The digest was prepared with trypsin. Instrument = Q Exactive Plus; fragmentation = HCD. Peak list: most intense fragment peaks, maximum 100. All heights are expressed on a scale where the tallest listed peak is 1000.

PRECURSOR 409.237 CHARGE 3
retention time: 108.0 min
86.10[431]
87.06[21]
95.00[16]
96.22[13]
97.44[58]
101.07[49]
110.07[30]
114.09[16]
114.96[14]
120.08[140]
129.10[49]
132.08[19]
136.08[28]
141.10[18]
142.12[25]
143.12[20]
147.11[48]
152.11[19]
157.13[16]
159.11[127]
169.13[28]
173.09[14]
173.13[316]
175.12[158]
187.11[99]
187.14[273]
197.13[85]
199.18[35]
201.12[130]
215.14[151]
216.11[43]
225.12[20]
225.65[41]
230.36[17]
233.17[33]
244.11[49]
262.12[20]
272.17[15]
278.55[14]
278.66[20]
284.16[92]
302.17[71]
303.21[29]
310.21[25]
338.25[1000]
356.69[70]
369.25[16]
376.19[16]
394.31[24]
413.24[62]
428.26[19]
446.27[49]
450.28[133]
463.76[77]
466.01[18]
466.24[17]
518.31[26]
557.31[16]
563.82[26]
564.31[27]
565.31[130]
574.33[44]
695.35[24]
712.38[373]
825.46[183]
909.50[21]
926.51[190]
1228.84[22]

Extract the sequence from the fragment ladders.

The precursor has m/z 409.237 and charge 3+, which gives a neutral mass of 1224.689 Da.

Series: y; read from: C-terminus; start: water plus a proton (19.018):
y1 175.12: +156.10 = R
y2 303.21: +128.09 = K
y3 450.28: +147.07 = F
y4 565.31: +115.03 = D
y5 712.38: +147.07 = F
y6 825.46: +113.08 = L/I
y7 926.51: +101.05 = T
Intact peptide (MH+) less the final y ion: 299.19 = residues not identified by this step

What the steps support is {299.19}TLFDFKR; they leave the rest open. I and L are not distinguished.

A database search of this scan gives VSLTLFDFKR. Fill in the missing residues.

- VSL: calculated 299.185, observed 299.19
Peptide mass: 1224.687 Da (calculated).

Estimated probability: 99%
Matched peaks:
| m/z | ion |
|---|---|
| 175.12 | y1 +R |
| 303.21 | y2 +K |
| 450.28 | y3 +F |
| 225.65 | y3++ |
| 565.31 | y4 +D |
| 712.38 | y5 +F |
| 356.69 | y5++ |
| 825.46 | y6 +L |
| 413.24 | y6++ |
| 926.51 | y7 +T |
| 463.76 | y7++ |
| 563.82 | y9++ +SL |
| 187.11 | b2 +VS |
| 695.35 | y5-NH3 |
| 159.11 | a2 |
| 173.13 | internal SL-CO |
| 187.14 | internal LT-CO |
| 197.13 | internal LT-H2O |
| 201.12 | internal SL |
| 215.14 | internal LT |
| 284.16 | internal SLT-H2O |
| 302.17 | internal SLT |
| 376.19 | internal LFD |
| 86.10 | Imm-L/I |
| 120.08 | Imm-F |